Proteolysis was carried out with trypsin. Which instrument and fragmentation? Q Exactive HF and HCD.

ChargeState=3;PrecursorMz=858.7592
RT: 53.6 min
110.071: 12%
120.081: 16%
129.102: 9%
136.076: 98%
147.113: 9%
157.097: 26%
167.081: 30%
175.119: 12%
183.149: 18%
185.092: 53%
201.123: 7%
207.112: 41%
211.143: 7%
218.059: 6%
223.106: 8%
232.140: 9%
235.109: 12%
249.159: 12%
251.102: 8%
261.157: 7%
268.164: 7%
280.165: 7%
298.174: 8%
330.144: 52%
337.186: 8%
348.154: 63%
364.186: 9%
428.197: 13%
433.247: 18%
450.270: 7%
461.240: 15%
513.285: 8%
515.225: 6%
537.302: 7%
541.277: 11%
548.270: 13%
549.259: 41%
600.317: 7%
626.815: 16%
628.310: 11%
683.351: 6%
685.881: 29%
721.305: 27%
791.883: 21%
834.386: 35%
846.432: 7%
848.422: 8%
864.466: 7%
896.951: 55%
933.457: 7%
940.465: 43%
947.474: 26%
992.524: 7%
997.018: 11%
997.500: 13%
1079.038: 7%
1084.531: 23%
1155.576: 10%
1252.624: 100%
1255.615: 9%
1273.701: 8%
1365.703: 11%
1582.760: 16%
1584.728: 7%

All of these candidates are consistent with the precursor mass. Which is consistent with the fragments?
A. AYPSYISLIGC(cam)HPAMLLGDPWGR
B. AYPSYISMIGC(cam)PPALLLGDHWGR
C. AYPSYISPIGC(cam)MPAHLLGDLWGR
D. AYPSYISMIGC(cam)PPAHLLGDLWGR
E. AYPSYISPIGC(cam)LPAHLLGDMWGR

Which one? E, AYPSYISPIGC(cam)LPAHLLGDMWGR. For the b and y ions, the match counts are 7 for A, 7 for B, 13 for C, 7 for D and 21 for E.

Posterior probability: 99%
Peak annotations: imm(H) 110.071; imm(Y) 136.076; int PS-CO 157.097; int PS-H2O 167.081; y1 175.119; int PI-CO 183.149; int PS 185.092; int IS 201.123; a2 207.112; int PI 211.143; int GC(cam) 218.059; int SY-CO 223.106; y2 232.140; b2 235.109; int SY 251.102; int PIG 268.164; int ISP-H2O 280.165; int ISP 298.174; int YPS-H2O 330.144; int YPS 348.154; int SYI 364.186; int PIGC(cam) 428.197; int PSYI 461.240; int PIGC(cam)L 541.277; int PSYIS 548.270; y4 549.259; y11++ 626.815; y12++ 683.351; y6 721.305; y14++ 791.883; y7 834.386; y15++ 848.422; y16++ 896.951; y17++ 940.465; y8 947.474; b9 992.524; y18++ 997.018; b20++ 1079.038; y9 1084.531; y10 1155.576; y11 1252.624; y12 1365.703; y14 1582.760